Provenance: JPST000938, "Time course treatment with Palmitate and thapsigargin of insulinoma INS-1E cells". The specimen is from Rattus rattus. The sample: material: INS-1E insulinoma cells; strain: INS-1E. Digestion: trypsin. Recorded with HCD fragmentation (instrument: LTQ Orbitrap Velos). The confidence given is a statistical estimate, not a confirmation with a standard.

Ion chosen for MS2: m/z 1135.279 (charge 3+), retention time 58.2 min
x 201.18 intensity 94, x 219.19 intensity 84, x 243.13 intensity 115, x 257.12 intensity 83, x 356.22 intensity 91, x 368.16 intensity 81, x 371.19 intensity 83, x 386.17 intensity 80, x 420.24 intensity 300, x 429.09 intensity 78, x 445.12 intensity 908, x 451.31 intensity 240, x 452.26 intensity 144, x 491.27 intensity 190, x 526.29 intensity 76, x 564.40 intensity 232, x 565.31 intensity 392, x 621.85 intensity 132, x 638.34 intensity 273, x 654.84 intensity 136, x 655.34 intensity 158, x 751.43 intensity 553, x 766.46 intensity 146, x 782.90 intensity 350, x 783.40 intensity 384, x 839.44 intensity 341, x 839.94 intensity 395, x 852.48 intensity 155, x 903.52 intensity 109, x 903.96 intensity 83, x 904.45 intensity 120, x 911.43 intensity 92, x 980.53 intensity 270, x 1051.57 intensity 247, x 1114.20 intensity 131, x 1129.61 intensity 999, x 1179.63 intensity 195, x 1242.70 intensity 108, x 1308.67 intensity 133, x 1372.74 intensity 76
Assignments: y1 451.31; y2 564.40; y4 766.46; y5 903.52; y5++ 452.26; y7 1129.61; y7++ 565.31; y8 1242.70; y8++ 621.85; b1 420.24; b2 491.27; b3 638.34; b4 751.43; b5 852.48; b6 980.53; b7 1051.57; b8 1179.63; b9 1308.67; internal IE 243.13; internal QQ 257.12; internal IEL 356.22; internal QEQ-H2O 368.16; internal QIE 371.19; internal QEQ 386.17
Likeliest peptide: [+304.2054]-DAFITQAQEQQIELLEIPEHSDIK[+304.2054]
Certainty: very strong
Next best: none
Formula: C137[13C]14H243N37[15N]2O49
Calculated mass: 3402.8132 Da
Explained intensity: 60%
Bonds covered: 15 of 23
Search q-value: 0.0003
Protein: CWF19-like protein 1 (Cwf19l1, A6JHE9)